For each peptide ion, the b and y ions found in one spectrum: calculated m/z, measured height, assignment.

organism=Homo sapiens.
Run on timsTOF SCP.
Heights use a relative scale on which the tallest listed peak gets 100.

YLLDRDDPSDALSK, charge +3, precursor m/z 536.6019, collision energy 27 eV
418.266 / 82 y4+
620.325 / 18 y6+
666.326 / 100 y12++
717.378 / 78 y7+
722.868 / 46 y13++
832.405 / 61 y8+

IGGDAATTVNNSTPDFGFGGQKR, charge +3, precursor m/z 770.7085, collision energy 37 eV
228.134 / 30 b3+
273.161 / 32 y5++
303.214 / 19 y2+
343.161 / 69 b4+
346.696 / 30 y6++
375.206 / 36 y7++
414.198 / 43 b5+
431.272 / 31 y3+
448.741 / 93 y8++
485.235 / 66 b6+
488.294 / 30 y4+
506.254 / 6 y9++
545.315 / 64 y5+
554.780 / 89 y10++
586.283 / 22 b7+
605.304 / 55 y11++
648.820 / 26 y12++
687.331 / 32 b8+
692.384 / 38 y6+
705.842 / 49 y13++
749.405 / 39 y7+
762.863 / 60 y14++
786.399 / 26 b9+
812.397 / 63 y15++
862.921 / 54 y16++
896.474 / 62 y8+
900.442 / 27 b10+
913.445 / 73 y17++
948.964 / 65 y18++
984.482 / 33 y19++
1011.501 / 21 y9+
1014.485 / 14 b11+
1041.996 / 41 y20++
1070.506 / 36 y21++
1099.017 / 70 y22++
1101.517 / 17 b12+
1108.553 / 100 y10+
1202.565 / 16 b13+
1209.601 / 21 y11+
1296.633 / 20 y12+
1299.618 / 21 b14+
1410.676 / 19 y13+
1524.719 / 15 y14+

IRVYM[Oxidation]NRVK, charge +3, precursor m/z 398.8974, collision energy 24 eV
270.192 / 61 b2+
369.261 / 50 b3+
402.282 / 85 y3+
516.325 / 44 y4+
532.324 / 70 b4+
541.300 / 68 y8++
663.361 / 100 y5+
793.403 / 63 b6+

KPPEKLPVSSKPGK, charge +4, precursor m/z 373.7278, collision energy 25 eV
301.187 / 100 y3+
323.208 / 25 b3+
347.218 / 41 b6++
400.237 / 39 y8++
429.282 / 45 y4+
445.279 / 60 b8++
452.250 / 66 b4+
516.314 / 32 y5+
580.345 / 25 b5+
596.358 / 59 b11++
603.346 / 74 y6+
633.874 / 29 y12++
693.429 / 25 b6+
702.414 / 28 y7+
799.467 / 28 y8+
1040.646 / 29 y10+

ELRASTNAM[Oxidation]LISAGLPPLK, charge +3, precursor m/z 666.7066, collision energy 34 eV
357.250 / 50 y3+
386.701 / 30 b7++
399.235 / 31 b3+
422.220 / 60 b8++
454.302 / 100 y4+
495.737 / 81 b9++
552.279 / 54 b10++
567.386 / 31 y5+
578.344 / 41 y11++
624.408 / 35 y6+
652.337 / 43 b12++
658.352 / 36 b6+
695.445 / 54 y7+
716.367 / 61 b14++
772.395 / 16 b7+
782.477 / 51 y8+
843.432 / 20 b8+
895.561 / 32 y9+
990.467 / 23 b9+
1008.645 / 27 y10+
1103.551 / 24 b10+

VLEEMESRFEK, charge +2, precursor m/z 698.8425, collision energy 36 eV
276.155 / 42 y2+
342.202 / 79 b3+
423.224 / 56 y3+
471.245 / 79 b4+
579.325 / 33 y4+
666.357 / 24 y5+
731.328 / 46 b6+
795.400 / 100 y6+
926.440 / 35 y7+
1055.483 / 48 y8+
1184.525 / 38 y9+
1297.609 / 31 y10+

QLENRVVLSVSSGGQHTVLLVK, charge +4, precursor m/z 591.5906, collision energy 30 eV
246.181 / 58 y2+
359.265 / 58 y3+
370.706 / 81 b6++
371.193 / 52 b3+
405.266 / 77 y7++
472.349 / 45 y4+
569.833 / 7 y11++
613.349 / 100 y12++
641.337 / 61 b5+
662.883 / 82 y13++
672.465 / 40 y6+
706.399 / 65 y14++
740.405 / 17 b6+
762.941 / 77 y15++
809.524 / 60 y7+
1051.626 / 36 y10+

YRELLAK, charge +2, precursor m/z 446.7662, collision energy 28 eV
218.150 / 29 y2+
320.172 / 30 b2+
331.234 / 30 y3+
444.318 / 30 y4+
449.214 / 40 b3+
562.298 / 98 b4+
573.361 / 28 y5+
675.382 / 100 b5+
746.420 / 44 b6+

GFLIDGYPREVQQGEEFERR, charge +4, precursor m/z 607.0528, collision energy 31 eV
318.181 / 50 b3+
331.220 / 61 y2+
368.690 / 66 y5++
546.292 / 52 b5+
607.331 / 100 y4+
703.837 / 79 y11++

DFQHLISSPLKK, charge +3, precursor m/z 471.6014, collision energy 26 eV
388.292 / 73 y3+
391.161 / 67 b3+
485.345 / 51 y4+
511.821 / 92 y9++
528.220 / 100 b4+
641.304 / 64 b5+
659.409 / 85 y6+
754.388 / 53 b6+
772.493 / 48 y7+

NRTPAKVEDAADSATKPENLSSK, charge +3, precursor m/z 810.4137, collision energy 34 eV
577.302 / 79 b11++
581.309 / 59 y11++
634.815 / 77 b12++
668.384 / 17 b6+
764.374 / 100 b15++
767.452 / 15 b7+
774.399 / 27 y7+
828.421 / 63 b16++
902.494 / 60 y8+

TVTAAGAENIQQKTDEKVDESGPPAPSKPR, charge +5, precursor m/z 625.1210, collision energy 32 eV
292.679 / 100 y5++
425.251 / 77 y8++
487.299 / 44 y4+
584.352 / 50 y5+
655.389 / 36 y6+
701.346 / 64 b8+
752.441 / 37 y7+
849.494 / 44 y8+
893.453 / 28 b17++
993.548 / 42 y10+

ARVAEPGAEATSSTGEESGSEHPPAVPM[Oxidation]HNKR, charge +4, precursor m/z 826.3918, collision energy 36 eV
399.706 / 76 y6++
441.227 / 43 b9++
476.746 / 68 b10++
527.270 / 73 b11++
527.294 / 42 b5+
664.826 / 5 b14++
681.368 / 49 b7+
693.336 / 44 b15++
701.351 / 41 y5+
752.405 / 38 b8+
757.858 / 53 b16++
786.889 / 42 y14++
822.379 / 100 b17++
830.405 / 53 y15++
881.448 / 15 b9+
894.926 / 46 y16++
952.485 / 28 b10+
987.958 / 69 y18++
1038.482 / 37 y19++
1053.532 / 44 b11+
1065.562 / 37 y9+
1070.973 / 46 b22++
1081.998 / 10 y20++
1125.514 / 65 y21++
1140.564 / 26 b12+
1176.038 / 31 y22++
1211.556 / 41 y23++
1276.078 / 26 y24++

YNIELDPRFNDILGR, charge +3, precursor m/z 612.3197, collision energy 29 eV
278.114 / 46 b2+
458.309 / 48 y4+
544.304 / 66 y9++
601.817 / 74 y10++
658.359 / 33 y11++
722.881 / 41 y12++
779.423 / 100 y13++